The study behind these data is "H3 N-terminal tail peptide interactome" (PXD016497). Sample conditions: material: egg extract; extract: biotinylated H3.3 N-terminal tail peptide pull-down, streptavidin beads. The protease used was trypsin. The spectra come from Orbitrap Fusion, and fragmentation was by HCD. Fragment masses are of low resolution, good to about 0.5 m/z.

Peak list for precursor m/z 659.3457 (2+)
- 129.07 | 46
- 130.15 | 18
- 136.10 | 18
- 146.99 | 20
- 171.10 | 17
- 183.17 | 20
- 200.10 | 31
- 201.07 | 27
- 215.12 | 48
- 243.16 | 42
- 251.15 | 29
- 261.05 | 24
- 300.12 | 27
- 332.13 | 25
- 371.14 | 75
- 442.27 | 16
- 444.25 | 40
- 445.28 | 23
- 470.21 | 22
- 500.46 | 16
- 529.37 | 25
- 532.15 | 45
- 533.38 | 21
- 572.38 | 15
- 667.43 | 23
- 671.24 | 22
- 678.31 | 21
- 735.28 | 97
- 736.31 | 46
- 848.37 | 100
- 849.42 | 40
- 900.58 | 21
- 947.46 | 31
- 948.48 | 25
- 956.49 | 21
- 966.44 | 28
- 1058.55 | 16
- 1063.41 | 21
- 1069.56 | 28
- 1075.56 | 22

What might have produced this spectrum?
LEQVLGSMQANK
Reliability: confident
Alternative assignments: n/a

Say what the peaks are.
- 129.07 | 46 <y1-H2O>
- 130.15 | 18 <?>
- 136.10 | 18 <?>
- 146.99 | 20 <y1>
- 171.10 | 17 <?>
- 183.17 | 20 <?>
- 200.10 | 31 <?>
- 201.07 | 27 <?>
- 215.12 | 48 <a2>
- 243.16 | 42 <b2>
- 251.15 | 29 <?>
- 261.05 | 24 <y2>
- 300.12 | 27 <?>
- 332.13 | 25 <y3>
- 371.14 | 75 <b3>
- 442.27 | 16 <a4 or y4-H2O>
- 444.25 | 40 <?>
- 445.28 | 23 <?>
- 470.21 | 22 <b4>
- 500.46 | 16 <?>
- 529.37 | 25 <?>
- 532.15 | 45 <?>
- 533.38 | 21 <?>
- 572.38 | 15 <?>
- 667.43 | 23 <?>
- 671.24 | 22 <?>
- 678.31 | 21 <y6>
- 735.28 | 97 <y7>
- 736.31 | 46 <y7 13C>
- 848.37 | 100 <y8>
- 849.42 | 40 <y8 13C>
- 900.58 | 21 <?>
- 947.46 | 31 <y9>
- 948.48 | 25 <?>
- 956.49 | 21 <?>
- 966.44 | 28 <?>
- 1058.55 | 16 <y10-NH3>
- 1063.41 | 21 <?>
- 1069.56 | 28 <?>
- 1075.56 | 22 <y10>

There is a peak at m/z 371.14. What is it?
The ion b3 gives the peak at m/z 371.14; it corresponds to the first 3 residues (LEQ), charge 1+.